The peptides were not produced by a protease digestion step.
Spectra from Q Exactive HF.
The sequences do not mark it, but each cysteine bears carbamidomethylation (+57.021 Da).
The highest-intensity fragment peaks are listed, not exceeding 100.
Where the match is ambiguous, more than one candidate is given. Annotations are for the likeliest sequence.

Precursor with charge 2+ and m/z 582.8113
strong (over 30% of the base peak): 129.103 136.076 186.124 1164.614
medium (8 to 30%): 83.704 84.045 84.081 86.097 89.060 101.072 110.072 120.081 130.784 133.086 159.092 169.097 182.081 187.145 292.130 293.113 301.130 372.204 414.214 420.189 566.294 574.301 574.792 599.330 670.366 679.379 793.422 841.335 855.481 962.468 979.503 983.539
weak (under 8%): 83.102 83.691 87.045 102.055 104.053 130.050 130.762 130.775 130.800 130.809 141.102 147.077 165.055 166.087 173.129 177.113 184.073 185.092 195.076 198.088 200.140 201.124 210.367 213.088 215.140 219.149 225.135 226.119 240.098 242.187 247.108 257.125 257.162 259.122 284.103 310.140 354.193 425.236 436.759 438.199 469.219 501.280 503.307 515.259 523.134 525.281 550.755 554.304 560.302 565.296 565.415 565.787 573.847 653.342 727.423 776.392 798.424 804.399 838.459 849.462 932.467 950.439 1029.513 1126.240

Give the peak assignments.
182.081 = y1 +Y, 310.140 = y2 +Q, 438.199 = y3 +Q, 566.294 = y4 +K, 679.379 = y5 +L, 793.422 = y6 +N, 979.503 = y7 +W, 554.304 = y8++ +K, 186.124 = b2 +GK, 372.204 = b3 +W, 599.330 = b5 +NL, 727.423 = b6 +K, 855.481 = b7 +Q, 983.539 = b8 +Q, 292.130 = y2-H2O, 293.113 = y2-NH3, 420.189 = y3-H2O, 776.392 = y6-NH3, 962.468 = y7-NH3, 169.097 = b2-NH3, 354.193 = b3-H2O, 469.219 = b4-NH3, 838.459 = b7-NH3, 574.301 = p-NH3++, 1164.614 = p, 414.214 = WNL internal, 84.045 = imm Q-NH3, 84.081 = imm K-NH3, 86.097 = imm L/I, 101.072 = imm Q, 136.076 = imm Y, 159.092 = imm W

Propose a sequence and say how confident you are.
#1 GKWNLKQQY [0.99]